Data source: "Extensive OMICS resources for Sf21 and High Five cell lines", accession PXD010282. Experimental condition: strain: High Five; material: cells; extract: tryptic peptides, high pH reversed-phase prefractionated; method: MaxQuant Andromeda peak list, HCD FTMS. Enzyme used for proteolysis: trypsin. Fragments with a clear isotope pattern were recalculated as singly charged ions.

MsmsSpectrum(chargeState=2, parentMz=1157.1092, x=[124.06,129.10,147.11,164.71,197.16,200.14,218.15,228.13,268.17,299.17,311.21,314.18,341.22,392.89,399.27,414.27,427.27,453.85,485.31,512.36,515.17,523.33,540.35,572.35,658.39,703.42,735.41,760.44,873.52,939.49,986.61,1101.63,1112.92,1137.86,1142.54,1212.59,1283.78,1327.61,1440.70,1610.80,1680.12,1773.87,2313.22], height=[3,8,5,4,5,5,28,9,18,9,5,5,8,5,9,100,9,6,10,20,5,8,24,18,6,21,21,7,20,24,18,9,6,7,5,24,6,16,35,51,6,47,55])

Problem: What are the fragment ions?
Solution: 147.11 y1, 218.15 y2, 414.27 y4, 485.31 y5, 572.35 y6, 735.41 y7, 939.49 y9, 1212.59 y12, 1327.61 y13, 1440.70 y14, 1610.80 y16, 1773.87 y17, 200.14 b2, 314.18 b3, 427.27 b4, 540.35 b5, 703.42 b6, 760.44 b7, 873.52 b8, 986.61 b9, 1101.63 b10, 129.10 y1-18, 523.33 b5-17, 399.27 a4, 2313.22 prec, 228.13 internal NL, 268.17 internal APV, 299.17 internal ANL, 341.22 internal NLL

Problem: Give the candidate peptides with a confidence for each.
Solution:
#1 KANLLYGIIDASN(+0.98)GFYSAPVAK (confidence 95%)

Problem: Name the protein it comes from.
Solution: Phosphoserine aminotransferase (LOC113500574, A0A7E5W997, Trichoplusia ni), residues 269 to 290.

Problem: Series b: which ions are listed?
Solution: b2, b3, b4, b5, b6, b7, b8, b9 and b10.